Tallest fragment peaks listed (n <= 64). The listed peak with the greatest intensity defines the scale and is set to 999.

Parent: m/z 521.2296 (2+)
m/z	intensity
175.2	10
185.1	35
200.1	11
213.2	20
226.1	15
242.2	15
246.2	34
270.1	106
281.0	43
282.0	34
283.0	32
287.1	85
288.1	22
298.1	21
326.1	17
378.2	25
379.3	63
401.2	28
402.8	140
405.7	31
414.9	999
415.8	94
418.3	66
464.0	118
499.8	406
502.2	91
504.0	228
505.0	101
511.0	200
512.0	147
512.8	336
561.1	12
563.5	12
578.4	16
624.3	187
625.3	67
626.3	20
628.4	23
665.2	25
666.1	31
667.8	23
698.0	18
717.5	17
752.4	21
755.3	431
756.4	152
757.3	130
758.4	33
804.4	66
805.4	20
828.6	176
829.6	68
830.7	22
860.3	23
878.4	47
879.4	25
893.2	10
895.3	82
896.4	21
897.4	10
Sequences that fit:
  [+43.0058]-DKMC[+57.0215]SMVK [50%]
  DK[+43.0058]MC[+57.0215]SMVK [35%]
  another sequence or form [15%]
Positional isomers that this scan does not fully resolve.
Measured neutral mass: 1040.445 Da
Peaks accounted for, taking the likeliest candidate: 246.2 (y2) | 270.1 (b2-NH3) | 287.1 (b2) | 378.2 (y6++) | 401.2 (b3-NH3) | 418.3 (b3) | 464.0 (y4) | 624.3 (y5) | 625.3 (y5 13C) | 665.2 (b5) | 755.3 (y6) | 756.4 (y6 13C) | 878.4 (b7-NH3) | 879.4 (b7-NH3 13C) | 895.3 (b7) | 896.4 (b7 13C)

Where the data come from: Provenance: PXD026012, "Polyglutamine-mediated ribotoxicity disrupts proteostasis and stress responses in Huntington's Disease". Organisms in this study: Homo sapiens and Mus musculus. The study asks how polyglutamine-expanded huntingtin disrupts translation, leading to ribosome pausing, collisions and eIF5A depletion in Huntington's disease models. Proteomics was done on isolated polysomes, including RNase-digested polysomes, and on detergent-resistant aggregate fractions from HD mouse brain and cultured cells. Experimental condition: method: CID, ion trap MS/MS peak list (MaxQuant). The peptides result from digestion with trypsin. Fragment m/z values are accurate only to about 0.5.